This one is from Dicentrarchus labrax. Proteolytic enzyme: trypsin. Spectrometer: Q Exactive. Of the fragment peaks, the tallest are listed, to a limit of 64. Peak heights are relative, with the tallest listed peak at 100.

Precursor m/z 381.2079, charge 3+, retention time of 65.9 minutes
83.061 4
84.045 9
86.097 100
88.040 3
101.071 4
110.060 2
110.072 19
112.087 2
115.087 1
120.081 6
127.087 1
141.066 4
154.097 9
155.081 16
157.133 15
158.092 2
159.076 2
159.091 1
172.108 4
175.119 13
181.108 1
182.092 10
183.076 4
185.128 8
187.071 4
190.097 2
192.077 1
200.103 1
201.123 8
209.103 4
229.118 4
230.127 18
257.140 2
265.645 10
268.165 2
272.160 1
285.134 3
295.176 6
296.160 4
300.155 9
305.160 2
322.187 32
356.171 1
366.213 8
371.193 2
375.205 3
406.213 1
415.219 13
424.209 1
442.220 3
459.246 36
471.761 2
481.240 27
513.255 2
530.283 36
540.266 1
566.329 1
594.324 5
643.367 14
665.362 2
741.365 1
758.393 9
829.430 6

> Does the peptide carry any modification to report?
Nope.

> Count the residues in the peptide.
A total of 10 residues.

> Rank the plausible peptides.
QALADLAHFR
Match confidence: very high

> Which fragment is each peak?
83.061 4 ?
84.045 9 immonium Q-NH3
86.097 100 immonium L/I
88.040 3 immonium D
101.071 4 a1
110.060 2 ?
110.072 19 immonium H
112.087 2 immonium R-NH3
115.087 1 ?
120.081 6 immonium F
127.087 1 ?
141.066 4 ?
154.097 9 ?
155.081 16 ?
157.133 15 internal AL-CO
158.092 2 y1-NH3
159.076 2 internal AD-CO
159.091 1 ?
172.108 4 a2
175.119 13 y1
181.108 1 internal AH-CO
182.092 10 b2-H2O
183.076 4 b2-NH3
185.128 8 internal AL
187.071 4 internal AD
190.097 2 ?
192.077 1 ?
200.103 1 b2
201.123 8 internal DL-CO
209.103 4 internal AH
229.118 4 internal DL
230.127 18 y3²⁺
257.140 2 internal HF-CO
265.645 10 y4²⁺
268.165 2 ?
272.160 1 ?
285.134 3 internal HF
295.176 6 b3-H2O
296.160 4 b3-NH3
300.155 9 internal LAD
305.160 2 y2-NH3
322.187 32 y2
356.171 1 internal AHF
366.213 8 b4-H2O
371.193 2 internal ALAD
375.205 3 parent-H2O³⁺
406.213 1 y7-H2O²⁺
415.219 13 y7²⁺
424.209 1 ?
442.220 3 y3-NH3
459.246 36 y3
471.761 2 y8²⁺
481.240 27 b5-H2O
513.255 2 y4-NH3
530.283 36 y4
540.266 1 ?
566.329 1 ?
594.324 5 b6-H2O
643.367 14 y5
665.362 2 b7-H2O
741.365 1 y6-NH3
758.393 9 y6
829.430 6 y7

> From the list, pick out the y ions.
y1, y2, y3, y4, y5, y6, y7 and y8.

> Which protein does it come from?
Serine protease 59, putative (prss59, A0A8C4GZ37), residues 141 to 150.